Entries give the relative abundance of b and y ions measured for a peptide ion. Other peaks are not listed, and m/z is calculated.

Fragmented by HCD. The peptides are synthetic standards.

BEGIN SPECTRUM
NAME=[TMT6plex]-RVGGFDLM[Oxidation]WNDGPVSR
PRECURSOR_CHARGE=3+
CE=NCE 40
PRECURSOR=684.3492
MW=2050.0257
mass;height [%];ion
175.119;30.0;y1
193.639;3.0;b1++
262.151;6.0;y2
300.195;2.0;b4++
373.729;3.0;b5++
386.271;4.0;b1
431.243;100.0;b6++
458.272;6.0;y4
487.785;15.0;b7++
515.294;77.0;y5
561.302;5.0;b8++
630.321;11.0;y6
744.363;20.0;y7
746.451;3.0;b5
797.388;2.0;b12++
861.478;29.0;b6
930.443;16.0;y8
974.562;9.0;b7
1121.598;3.0;b8
END SPECTRUM

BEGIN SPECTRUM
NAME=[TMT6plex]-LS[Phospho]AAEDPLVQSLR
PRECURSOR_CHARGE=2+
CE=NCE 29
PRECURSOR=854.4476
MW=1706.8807
mass;height [%];ion
175.119;9.0;y1
288.203;2.0;y2
343.254;15.0;b1
375.235;3.0;y3
503.294;5.0;y4
510.253;6.0;b2
581.290;3.0;b3
602.362;2.0;y5
652.327;4.0;b4
781.369;4.0;b5
812.499;100.0;y7
896.396;31.0;b6
927.526;6.0;y8
1056.568;4.0;y9
1106.533;1.0;b8
1127.605;4.0;y10
1198.643;9.0;y11
1205.602;2.0;b9
1365.641;1.0;y12
END SPECTRUM

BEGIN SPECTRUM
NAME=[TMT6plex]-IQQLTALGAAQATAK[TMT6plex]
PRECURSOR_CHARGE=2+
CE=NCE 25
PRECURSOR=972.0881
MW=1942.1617
mass;height [%];ion
343.254;50.0;b1
376.276;50.0;y1
712.456;50.0;b4
884.540;50.0;b6
946.552;100.0;y8
997.624;100.0;b7
END SPECTRUM

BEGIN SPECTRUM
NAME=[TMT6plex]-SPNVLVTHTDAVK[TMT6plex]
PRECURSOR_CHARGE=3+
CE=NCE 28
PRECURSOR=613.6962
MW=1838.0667
mass;height [%];ion
317.202;8.7;b1
376.276;52.2;y1
450.261;50.0;y6++
475.344;23.9;y2
500.785;39.1;y7++
528.298;15.2;b3
539.316;39.1;b8++
546.381;34.8;y3
550.319;13.0;y8++
589.840;56.5;b9++
627.366;32.6;b4
647.354;43.5;b10++
661.408;67.4;y4
682.872;37.0;b11++
732.406;23.9;b12++
740.450;45.7;b5
761.943;10.9;y12++
762.456;100.0;y5
839.519;41.3;b6
899.515;21.7;y6
940.567;41.3;b7
1000.562;19.6;y7
END SPECTRUM

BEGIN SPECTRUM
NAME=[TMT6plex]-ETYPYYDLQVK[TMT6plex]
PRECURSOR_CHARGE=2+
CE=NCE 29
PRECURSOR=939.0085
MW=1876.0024
mass;height [%];ion
359.213;33.3;b1
376.276;51.9;y1
460.260;29.6;b2
475.344;22.2;y2
603.403;14.8;y3
623.324;100.0;b3
627.850;7.4;y8++
716.487;55.6;y4
831.514;14.8;y5
883.440;7.4;b5
994.577;11.1;y6
1046.503;7.4;b6
1157.640;7.4;y7
1161.530;48.1;b7
1254.693;81.5;y8
1274.614;7.4;b8
1402.673;14.8;b9
1417.756;18.5;y9
1501.741;11.1;b10
1518.804;18.5;y10
END SPECTRUM

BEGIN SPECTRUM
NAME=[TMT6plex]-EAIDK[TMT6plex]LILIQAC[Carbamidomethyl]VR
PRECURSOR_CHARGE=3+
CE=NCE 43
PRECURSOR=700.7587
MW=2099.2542
mass;height [%];ion
175.119;74.0;y1
274.187;15.0;y2
359.213;71.0;b1
430.250;59.0;b2
434.218;8.0;y3
505.255;20.0;y4
508.313;72.0;b5++
543.334;26.0;b3
564.855;95.0;b6++
621.397;100.0;b7++
633.314;24.0;y5
658.361;74.0;b4
677.939;80.0;b8++
721.958;48.0;y10++
734.481;23.0;b9++
746.398;29.0;y6
779.471;7.0;y11++
798.510;12.0;b10++
834.029;4.0;b11++
836.013;4.0;y12++
859.482;41.0;y7
871.532;9.0;y13++
963.579;5.0;b13++
972.566;62.0;y8
1015.619;2.0;b5
1085.650;19.0;y9
1128.703;2.0;b6
1241.787;1.0;b7
END SPECTRUM

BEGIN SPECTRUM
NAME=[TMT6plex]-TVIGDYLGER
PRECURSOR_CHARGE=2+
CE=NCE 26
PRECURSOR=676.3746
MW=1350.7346
mass;height [%];ion
175.119;32.0;y1
304.162;1.0;y2
331.218;19.0;b1
361.183;2.0;y3
430.286;19.0;b2
474.267;2.0;y4
543.370;14.0;b3
600.392;3.0;b4
637.330;99.0;y5
715.419;100.0;b5
752.357;2.0;y6
809.379;15.0;y7
878.482;16.0;b6
922.463;15.0;y8
991.566;17.0;b7
1021.531;17.0;y9
1048.588;5.0;b8
1177.630;21.0;b9
END SPECTRUM

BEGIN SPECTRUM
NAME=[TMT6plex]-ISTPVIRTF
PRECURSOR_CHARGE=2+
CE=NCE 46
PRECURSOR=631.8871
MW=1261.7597
mass;height [%];ion
166.086;13.0;y1
267.134;9.0;y2
343.254;25.0;b1
423.235;7.0;y3
430.286;36.0;b2
498.824;3.0;b7++
531.334;100.0;b3
536.319;7.0;y4
628.387;2.0;b4
635.388;3.0;y5
727.455;47.0;b5
732.440;15.0;y6
833.488;3.0;y7
840.539;7.0;b6
920.520;14.0;y8
END SPECTRUM

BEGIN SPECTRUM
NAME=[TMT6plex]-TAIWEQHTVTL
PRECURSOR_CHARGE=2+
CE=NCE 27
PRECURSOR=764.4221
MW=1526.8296
mass;height [%];ion
233.150;5.0;y2
402.255;2.0;b2
433.266;2.0;y4
515.339;6.0;b3
548.293;37.0;b7++
570.325;8.0;y5
598.817;100.0;b8++
599.317;40.0;y10++
648.351;74.0;b9++
698.383;6.0;y6
698.875;51.0;b10++
701.418;5.0;b4
830.461;14.0;b5
958.520;23.0;b6
1013.505;2.0;y8
1095.578;6.0;b7
1126.589;1.0;y9
END SPECTRUM

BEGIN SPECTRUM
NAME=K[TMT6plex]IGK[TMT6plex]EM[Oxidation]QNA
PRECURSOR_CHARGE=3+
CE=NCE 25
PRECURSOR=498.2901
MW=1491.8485
mass;height [%];ion
204.098;29.0;y2
332.156;10.0;y3
443.318;59.0;b4++
471.349;55.0;b2
479.192;7.0;y4
507.839;66.0;b5++
511.761;10.0;y7++
528.371;6.0;b3
581.357;100.0;b6++
645.386;93.0;b7++
END SPECTRUM